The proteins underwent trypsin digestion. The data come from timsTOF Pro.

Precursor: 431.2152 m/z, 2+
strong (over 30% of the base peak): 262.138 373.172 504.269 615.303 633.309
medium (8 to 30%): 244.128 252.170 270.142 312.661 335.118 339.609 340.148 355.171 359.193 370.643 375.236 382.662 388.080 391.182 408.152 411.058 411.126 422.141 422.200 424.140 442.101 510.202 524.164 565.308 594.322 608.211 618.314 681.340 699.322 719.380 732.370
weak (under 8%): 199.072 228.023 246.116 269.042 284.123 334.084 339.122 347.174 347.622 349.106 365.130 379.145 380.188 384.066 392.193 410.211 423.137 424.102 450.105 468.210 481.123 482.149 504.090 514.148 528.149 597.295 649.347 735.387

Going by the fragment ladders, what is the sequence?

The uncharged mass of the precursor at m/z 431.2152 (2+) is 860.416 Da.

y series, read from the C-terminus, starting from water plus a proton (19.018):
y2 262.138: +243.120 = tentatively D + K, or G + W, or R + S, order unknown
y3 391.182: +129.044 = E
y4 504.269: +113.087 = L/I
y5 633.309: +129.040 = E
y6 732.370: +99.061 = V
Last y ion to MH+: 129.05 = E

The steps fix EVELE(243.120 Da), where a mass stands for residues that they leave open. Any L could be I.

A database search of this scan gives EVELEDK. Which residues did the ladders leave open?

243.120: DK, 243.122 by calculation
Total: 860.413 Da calculated, 860.416 Da from the precursor.

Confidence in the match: 99%
Interpreted peaks:
262.138,y2
391.182,y3
504.269,y4
633.309,y5
732.370,y6
244.128,y2-H2O
373.172,y3-H2O
615.303,y5-H2O
340.148,b3-H2O